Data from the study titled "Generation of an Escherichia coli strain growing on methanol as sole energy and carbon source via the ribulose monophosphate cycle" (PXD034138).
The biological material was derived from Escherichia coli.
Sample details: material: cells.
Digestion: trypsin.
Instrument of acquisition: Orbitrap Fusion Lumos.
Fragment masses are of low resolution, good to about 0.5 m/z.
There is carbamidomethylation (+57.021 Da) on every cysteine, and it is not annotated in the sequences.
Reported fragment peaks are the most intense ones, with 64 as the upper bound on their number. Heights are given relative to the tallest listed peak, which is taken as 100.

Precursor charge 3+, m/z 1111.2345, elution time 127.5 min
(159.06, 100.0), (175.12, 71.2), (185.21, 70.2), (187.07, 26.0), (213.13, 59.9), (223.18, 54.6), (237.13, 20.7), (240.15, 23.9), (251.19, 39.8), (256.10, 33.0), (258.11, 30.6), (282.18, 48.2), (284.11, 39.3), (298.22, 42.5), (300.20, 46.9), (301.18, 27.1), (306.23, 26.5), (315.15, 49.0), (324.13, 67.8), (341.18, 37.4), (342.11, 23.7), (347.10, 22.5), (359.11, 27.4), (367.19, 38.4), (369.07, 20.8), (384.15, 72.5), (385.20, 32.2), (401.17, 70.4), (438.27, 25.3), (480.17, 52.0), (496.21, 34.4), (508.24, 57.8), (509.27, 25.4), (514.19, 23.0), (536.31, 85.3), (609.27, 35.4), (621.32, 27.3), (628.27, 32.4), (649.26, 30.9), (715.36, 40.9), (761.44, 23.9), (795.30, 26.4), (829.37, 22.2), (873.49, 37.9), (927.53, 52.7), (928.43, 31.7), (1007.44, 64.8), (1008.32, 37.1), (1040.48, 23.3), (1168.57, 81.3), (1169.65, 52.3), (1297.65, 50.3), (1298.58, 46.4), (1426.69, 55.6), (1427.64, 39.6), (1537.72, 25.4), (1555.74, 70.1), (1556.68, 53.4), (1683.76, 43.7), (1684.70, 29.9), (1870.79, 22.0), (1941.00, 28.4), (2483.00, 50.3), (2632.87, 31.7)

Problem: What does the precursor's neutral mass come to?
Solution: 3330.682 Da, which is the difference m/z − 1.00728 multiplied by 3.

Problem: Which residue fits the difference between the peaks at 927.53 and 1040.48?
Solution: The gap comes to 112.95. The residue that fits is leucine or isoleucine (L/I), residue mass 113.08.

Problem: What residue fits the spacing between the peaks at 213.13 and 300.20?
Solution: Here the gap is 87.07, a match for serine (S) with its residue mass of 87.03.

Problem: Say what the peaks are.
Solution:
- 159.06: immonium W
- 175.12: y1
- 185.21: a2
- 213.13: b2
- 282.18: b3-H2O
- 300.20: b3
- 384.15: y3-NH3
- 401.17: y3
- 496.21: y4-H2O
- 508.24: a5
- 514.19: y4
- 536.31: b5
- 621.32: a6
- 628.27: y5
- 649.26: b6 or y12 2+
- 715.36: y6
- 927.53: y8
- 928.43: y8 13C
- 1007.44: b9
- 1008.32: b9 13C
- 1040.48: y9
- 1168.57: y11
- 1169.65: y11 13C
- 1297.65: y12
- 1298.58: y12 13C
- 1426.69: y13
- 1427.64: y13 13C
- 1537.72: y14-H2O
- 1555.74: y14
- 1556.68: y14 13C
- 1683.76: y15
- 1684.70: y15 13C
- 1941.00: y17

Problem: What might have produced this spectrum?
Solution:
* LVSVHINDEPWTAWKEEEGALVISNLPER, firm, 99%